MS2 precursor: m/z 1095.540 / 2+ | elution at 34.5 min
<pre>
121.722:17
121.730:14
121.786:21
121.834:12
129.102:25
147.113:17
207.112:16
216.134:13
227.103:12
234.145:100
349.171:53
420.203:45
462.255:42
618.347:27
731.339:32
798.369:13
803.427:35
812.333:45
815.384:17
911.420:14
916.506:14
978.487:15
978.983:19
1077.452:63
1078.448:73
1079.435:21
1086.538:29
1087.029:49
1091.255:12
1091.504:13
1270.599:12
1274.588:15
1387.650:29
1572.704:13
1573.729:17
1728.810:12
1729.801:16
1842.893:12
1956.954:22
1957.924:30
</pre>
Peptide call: AYSEYEVREFLGQGVIDSK, probability 0.99
Chemical formula: C98H148N24O33; Theoretical neutral mass: 2189.0641 Da; Cleavages seen: 9 of 18; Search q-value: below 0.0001; Protein match: GYF domain-containing protein (Amuc_0252, B2UME6); Measured neutral mass: 2189.065 Da; Residues whose order the peaks leave open: A1-Y2, S3-F10, G12-Q13
Fragment matches:
<pre>
121.722:17 [?]
121.730:14 [?]
121.786:21 [?]
121.834:12 [?]
129.102:25 [y1-H2O]
147.113:17 [y1]
207.112:16 [a2]
216.134:13 [y2-H2O]
227.103:12 [?]
234.145:100 [y2]
349.171:53 [y3]
420.203:45 [?]
462.255:42 [y4]
618.347:27 [y6]
731.339:32 [?]
798.369:13 [?]
803.427:35 [y8]
812.333:45 [?]
815.384:17 [b14(2+)]
911.420:14 [?]
916.506:14 [y9]
978.487:15 [y17(2+)]
978.983:19 [b17(2+)]
1077.452:63 [?]
1078.448:73 [?]
1079.435:21 [?]
1086.538:29 [p-H2O(2+)]
1087.029:49 [p-NH3(2+)]
1091.255:12 [?]
1091.504:13 [?]
1270.599:12 [?]
1274.588:15 [b10]
1387.650:29 [b11]
1572.704:13 [b13]
1573.729:17 [?]
1728.810:12 [b15]
1729.801:16 [b15 13C]
1842.893:12 [?]
1956.954:22 [b17]
1957.924:30 [?]
</pre>

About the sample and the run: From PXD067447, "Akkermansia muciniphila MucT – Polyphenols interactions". Sample source (organism): Akkermansia muciniphila ATCC BAA-835. Proteins were subjected to digestion with trypsin. Run on Orbitrap Exploris 480, fragmented with HCD.